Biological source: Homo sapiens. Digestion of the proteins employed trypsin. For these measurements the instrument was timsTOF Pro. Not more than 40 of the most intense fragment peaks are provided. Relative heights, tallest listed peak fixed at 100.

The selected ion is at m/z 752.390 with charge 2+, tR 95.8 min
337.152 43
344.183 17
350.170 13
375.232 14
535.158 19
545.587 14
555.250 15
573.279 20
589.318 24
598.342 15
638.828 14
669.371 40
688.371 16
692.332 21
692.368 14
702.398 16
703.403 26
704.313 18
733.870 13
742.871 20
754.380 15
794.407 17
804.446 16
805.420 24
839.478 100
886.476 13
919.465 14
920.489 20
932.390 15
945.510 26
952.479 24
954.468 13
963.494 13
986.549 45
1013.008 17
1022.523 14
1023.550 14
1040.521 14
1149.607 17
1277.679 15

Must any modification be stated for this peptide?
No modification to report.

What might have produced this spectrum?
EPQYFGLAYLFR
Assignment confidence: secure
Also possible: none

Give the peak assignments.
839.48 y7; 986.55 y8; 337.15 b3-H2O; 669.37 y5; 704.31 b6-H2O; 1149.61 y9; 598.34 y4; 1277.68 y10

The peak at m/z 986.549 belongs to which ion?
Ion: y8. m/z: 986.549. Corresponds to the last 8 residues (FGLAYLFR), charge 1+.

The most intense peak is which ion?
The ion y7 accounts for m/z 839.478: the last 7 residues (GLAYLFR), charge 1+.

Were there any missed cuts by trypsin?
The peptide contains none.